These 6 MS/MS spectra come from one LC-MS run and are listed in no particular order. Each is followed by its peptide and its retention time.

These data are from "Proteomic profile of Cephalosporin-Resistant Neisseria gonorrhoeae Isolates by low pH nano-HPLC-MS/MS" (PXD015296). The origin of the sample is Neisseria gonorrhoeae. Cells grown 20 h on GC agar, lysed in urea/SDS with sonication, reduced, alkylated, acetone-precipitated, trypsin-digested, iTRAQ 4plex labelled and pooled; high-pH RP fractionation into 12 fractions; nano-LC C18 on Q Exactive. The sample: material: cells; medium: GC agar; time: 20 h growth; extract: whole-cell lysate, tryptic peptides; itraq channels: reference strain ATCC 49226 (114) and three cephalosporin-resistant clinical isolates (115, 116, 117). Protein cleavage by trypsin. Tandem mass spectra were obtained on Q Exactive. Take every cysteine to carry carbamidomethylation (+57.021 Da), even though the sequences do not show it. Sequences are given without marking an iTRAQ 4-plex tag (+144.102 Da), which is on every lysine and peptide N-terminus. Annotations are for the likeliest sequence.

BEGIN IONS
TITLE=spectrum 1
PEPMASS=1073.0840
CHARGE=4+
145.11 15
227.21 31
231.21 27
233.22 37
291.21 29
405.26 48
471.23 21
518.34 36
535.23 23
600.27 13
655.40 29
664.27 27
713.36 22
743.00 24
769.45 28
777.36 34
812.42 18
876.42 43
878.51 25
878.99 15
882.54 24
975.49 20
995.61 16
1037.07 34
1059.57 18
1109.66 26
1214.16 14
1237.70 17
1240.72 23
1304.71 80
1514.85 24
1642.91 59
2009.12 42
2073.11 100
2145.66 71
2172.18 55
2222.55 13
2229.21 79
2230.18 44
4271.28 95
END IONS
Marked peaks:
291.21	y1
405.26	y2
518.34	y3
655.40	y4
769.45	y5
882.54	y6
995.61	y7
1109.66	y8
1237.70	y9
1059.57	y18^2+
535.23	b4
664.27	b5
777.36	b6
876.42	b7
975.49	b8
1304.71	b10
1514.85	b12
1642.91	b13
2073.11	b17
1037.07	b17^2+
2172.18	b18
2229.21	b19
471.23	b4-CH4SO
600.27	b5-CH4SO
713.36	b6-CH4SO
812.42	b7-CH4SO
1240.72	b10-CH4SO
2009.12	b17-CH4SO
145.11	intact tag
Candidate: GAM[+15.9949]DELVVGKPIQLTTDVGPVIDAEAQQNLLNHINK
Certainty: 99%
Other candidates: none
RT: 95.0 min

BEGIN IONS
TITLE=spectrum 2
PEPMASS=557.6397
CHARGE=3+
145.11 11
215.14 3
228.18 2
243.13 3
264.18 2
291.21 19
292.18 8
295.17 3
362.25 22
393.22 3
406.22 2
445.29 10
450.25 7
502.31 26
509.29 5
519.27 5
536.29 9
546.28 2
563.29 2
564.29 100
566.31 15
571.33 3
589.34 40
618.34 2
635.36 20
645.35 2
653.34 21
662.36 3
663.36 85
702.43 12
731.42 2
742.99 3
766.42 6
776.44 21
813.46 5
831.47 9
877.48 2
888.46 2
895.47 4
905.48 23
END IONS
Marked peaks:
291.21	y1
362.25	y2
509.29	y3
566.31	y4
653.34	y5
766.42	y6
895.47	y7
292.18	b1
393.22	b2
450.25	b3
564.29	b4
663.36	b5
776.44	b6
905.48	b7
445.29	y3-CH4SO
502.31	y4-CH4SO
589.34	y5-CH4SO
702.43	y6-CH4SO
831.47	y7-CH4SO
546.28	b4-H2O
645.35	b5-H2O
888.46	b7-NH3
264.18	a1
536.29	a4
635.36	a5
215.14	int LE-CO
243.13	int LE
145.11	intact tag
Candidate: FTGNVLEISGM[+15.9949]AK
Certainty: 99%
Other candidates: none
RT: 62.7 min

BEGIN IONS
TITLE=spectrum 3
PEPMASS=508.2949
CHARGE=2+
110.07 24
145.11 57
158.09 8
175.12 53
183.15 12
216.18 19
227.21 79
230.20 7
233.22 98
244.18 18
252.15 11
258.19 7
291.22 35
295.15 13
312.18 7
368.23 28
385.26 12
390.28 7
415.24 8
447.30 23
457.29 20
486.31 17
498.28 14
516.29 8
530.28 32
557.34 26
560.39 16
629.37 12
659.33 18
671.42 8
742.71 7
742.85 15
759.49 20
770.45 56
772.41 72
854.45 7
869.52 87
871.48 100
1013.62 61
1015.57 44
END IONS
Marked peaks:
175.12	y1
312.18	y2
530.28	y4
659.33	y5
772.41	y6
244.18	b1
486.31	b3
557.34	b4
158.09	y1-NH3
295.15	y2-NH3
216.18	a1
1015.57	precursor
110.07	immonium H
145.11	intact tag
Candidate: VLEAFHR
Certainty: 99%
Other candidates: none
Looks chimeric with: VGNTLPIR [z=2] - y3 385.26, b3 415.24, b5 629.37, y7 770.45
RT: 41.1 min

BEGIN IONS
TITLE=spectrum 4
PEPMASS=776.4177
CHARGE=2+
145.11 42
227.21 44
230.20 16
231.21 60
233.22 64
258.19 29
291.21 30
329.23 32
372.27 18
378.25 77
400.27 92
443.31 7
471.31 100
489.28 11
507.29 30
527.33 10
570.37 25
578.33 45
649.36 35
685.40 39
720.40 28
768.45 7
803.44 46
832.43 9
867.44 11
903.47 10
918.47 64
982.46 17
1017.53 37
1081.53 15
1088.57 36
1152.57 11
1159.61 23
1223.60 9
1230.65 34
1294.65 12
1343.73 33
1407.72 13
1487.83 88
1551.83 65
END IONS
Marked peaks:
291.21	y1
378.25	y2
507.29	y3
578.33	y4
649.36	y5
720.40	y6
867.44	y7
982.46	y8
1081.53	y9
1152.57	y10
1223.60	y11
1294.65	y12
258.19	b1
329.23	b2
400.27	b3
471.31	b4
570.37	b5
685.40	b6
832.43	b7
903.47	b8
489.28	y3-H2O
803.44	y7-CH4SO
918.47	y8-CH4SO
1017.53	y9-CH4SO
1088.57	y10-CH4SO
1159.61	y11-CH4SO
1230.65	y12-CH4SO
230.20	a1
372.27	a3
443.31	a4
1551.83	precursor
145.11	intact tag
Candidate: LAAAVDM[+15.9949]AAAESK
Certainty: 99%
Other candidates: none
RT: 52.4 min

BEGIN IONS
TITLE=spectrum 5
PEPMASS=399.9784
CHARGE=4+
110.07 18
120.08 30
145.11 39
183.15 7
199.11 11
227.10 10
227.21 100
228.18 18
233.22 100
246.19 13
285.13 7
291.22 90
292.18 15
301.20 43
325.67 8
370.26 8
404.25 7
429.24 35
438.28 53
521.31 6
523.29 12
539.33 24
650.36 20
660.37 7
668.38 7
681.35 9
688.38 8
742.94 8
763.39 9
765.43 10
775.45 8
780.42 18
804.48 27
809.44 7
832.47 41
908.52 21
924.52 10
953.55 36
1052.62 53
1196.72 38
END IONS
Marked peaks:
291.22	y1
438.28	y2
539.33	y3
668.38	y4
765.43	y5
292.18	b1
429.24	b2
832.47	b4
650.36	y4-H2O
804.48	a4
110.07	immonium H
120.08	immonium F
145.11	intact tag
Candidate: FHMKPETFK
Certainty: 99%
Other candidates: none
RT: 43.1 min

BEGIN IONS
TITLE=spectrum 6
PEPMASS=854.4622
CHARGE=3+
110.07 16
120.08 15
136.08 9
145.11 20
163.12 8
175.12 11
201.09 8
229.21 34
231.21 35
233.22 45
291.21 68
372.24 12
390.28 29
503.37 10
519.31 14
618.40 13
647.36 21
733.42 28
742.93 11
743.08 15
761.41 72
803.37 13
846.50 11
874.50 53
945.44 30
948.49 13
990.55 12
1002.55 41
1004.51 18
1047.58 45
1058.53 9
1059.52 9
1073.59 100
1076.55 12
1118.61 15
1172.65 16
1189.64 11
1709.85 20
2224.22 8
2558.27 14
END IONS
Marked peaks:
291.21	y1
390.28	y2
503.37	y3
618.40	y4
733.42	y5
846.50	y6
990.55	y8
1047.58	y9
1118.61	y10
1189.64	y11
372.24	b2
519.31	b3
647.36	b4
761.41	b5
874.50	b6
1002.55	b7
1073.59	b8
1172.65	b9
201.09	int AE
120.08	immonium F
145.11	intact tag
Candidate: QVFQNLQAVAEAAGGSLDDIVK
Certainty: 99%
Other candidates: none
RT: 107.1 min